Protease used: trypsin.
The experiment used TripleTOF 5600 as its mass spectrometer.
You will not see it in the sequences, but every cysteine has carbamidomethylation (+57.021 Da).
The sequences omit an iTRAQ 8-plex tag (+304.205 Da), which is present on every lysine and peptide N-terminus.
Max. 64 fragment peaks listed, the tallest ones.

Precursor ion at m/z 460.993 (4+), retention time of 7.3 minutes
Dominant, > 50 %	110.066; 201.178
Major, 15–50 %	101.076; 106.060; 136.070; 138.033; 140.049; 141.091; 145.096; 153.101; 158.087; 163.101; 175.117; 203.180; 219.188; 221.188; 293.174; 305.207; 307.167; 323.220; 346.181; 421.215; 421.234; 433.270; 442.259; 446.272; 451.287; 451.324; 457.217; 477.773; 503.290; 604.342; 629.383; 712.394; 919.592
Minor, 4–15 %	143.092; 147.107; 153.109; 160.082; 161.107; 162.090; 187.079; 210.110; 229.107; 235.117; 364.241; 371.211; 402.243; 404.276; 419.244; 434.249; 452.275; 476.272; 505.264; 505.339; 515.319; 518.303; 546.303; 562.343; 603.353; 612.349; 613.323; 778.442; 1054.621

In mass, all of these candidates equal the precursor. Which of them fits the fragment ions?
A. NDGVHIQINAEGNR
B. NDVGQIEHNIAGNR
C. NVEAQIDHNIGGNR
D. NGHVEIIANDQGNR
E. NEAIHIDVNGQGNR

It's D: NGHVEIIANDQGNR. b and y ions that find a matching peak: 2 for A, 2 for B, 2 for C, 6 for D and 2 for E.

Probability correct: 99%
Peak annotations:
175.117,y1
229.107,y4-NH3++
305.207,intact tag
307.167,b3++
346.181,y3
419.244,b1
421.215,b5++
457.217,y4-NH3
476.272,b2
477.773,b6++
613.323,b3
712.394,b4